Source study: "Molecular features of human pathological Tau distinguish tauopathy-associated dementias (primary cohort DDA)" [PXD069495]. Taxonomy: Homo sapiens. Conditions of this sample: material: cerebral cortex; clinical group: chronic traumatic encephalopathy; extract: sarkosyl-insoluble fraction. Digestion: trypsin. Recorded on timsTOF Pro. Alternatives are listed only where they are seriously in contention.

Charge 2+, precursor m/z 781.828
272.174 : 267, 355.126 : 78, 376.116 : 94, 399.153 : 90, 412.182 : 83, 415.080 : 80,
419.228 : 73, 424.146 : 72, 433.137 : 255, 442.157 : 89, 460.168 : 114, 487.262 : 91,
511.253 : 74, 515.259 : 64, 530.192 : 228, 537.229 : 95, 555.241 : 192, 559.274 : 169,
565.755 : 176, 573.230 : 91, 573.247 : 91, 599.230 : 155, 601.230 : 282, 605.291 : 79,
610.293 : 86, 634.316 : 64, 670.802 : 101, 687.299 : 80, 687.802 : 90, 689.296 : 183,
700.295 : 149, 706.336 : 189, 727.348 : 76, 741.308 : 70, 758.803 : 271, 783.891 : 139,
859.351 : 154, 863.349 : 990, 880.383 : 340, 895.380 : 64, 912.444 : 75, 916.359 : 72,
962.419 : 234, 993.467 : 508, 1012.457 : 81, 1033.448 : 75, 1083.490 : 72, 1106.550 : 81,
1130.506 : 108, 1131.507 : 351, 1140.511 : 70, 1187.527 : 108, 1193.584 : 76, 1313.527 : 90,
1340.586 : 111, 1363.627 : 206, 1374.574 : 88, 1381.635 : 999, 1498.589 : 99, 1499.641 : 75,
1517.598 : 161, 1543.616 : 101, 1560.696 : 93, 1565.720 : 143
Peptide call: (ac)-M(ox)EGGPAVC(pam)C(pam)QDPR
Estimated probability: 0.99
Matched intensity: 35% | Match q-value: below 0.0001 | Protein's organism: Homo sapiens | Measured neutral mass: 1561.641 Da
Annotated peaks:
272.174 y2
515.259 y4
689.296 y5
863.349 y6
962.419 y7
1033.448 y8
1130.506 y9
565.755 y9^2
1187.527 y10
687.299 y12^2
376.116 b3
433.137 b4
530.192 b5
601.230 b6
700.295 b7
537.229 b6-CH4SO
573.230 a6
687.802 y12^2 M+1